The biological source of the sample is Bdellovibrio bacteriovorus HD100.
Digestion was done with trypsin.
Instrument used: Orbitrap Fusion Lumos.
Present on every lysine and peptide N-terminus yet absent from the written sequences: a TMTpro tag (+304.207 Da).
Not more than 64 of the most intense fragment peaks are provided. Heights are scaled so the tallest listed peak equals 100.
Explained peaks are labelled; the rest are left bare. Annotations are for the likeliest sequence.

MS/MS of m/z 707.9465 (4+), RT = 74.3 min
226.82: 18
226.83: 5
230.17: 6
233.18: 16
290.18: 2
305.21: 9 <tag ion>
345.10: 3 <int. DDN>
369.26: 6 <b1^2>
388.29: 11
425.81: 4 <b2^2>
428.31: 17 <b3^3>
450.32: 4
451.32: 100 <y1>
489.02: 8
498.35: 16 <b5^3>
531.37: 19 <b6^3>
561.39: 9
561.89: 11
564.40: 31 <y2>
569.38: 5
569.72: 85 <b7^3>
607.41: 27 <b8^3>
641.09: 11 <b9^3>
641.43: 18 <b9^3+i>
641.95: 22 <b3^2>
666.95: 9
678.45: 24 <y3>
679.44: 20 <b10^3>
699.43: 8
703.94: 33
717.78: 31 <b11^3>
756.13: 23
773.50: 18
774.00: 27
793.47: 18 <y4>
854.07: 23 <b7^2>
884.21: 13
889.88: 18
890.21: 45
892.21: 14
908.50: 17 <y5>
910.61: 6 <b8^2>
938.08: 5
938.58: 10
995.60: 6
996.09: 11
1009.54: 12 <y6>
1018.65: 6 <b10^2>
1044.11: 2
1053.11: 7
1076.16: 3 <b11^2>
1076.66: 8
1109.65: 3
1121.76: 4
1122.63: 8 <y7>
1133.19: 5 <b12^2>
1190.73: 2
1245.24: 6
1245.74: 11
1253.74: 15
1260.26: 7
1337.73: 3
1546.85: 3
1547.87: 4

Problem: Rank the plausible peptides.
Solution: KIKPIVDLTDDNLK [confident, 99%]

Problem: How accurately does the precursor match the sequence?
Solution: Expected m/z 707.9455; deviation +1.4 ppm.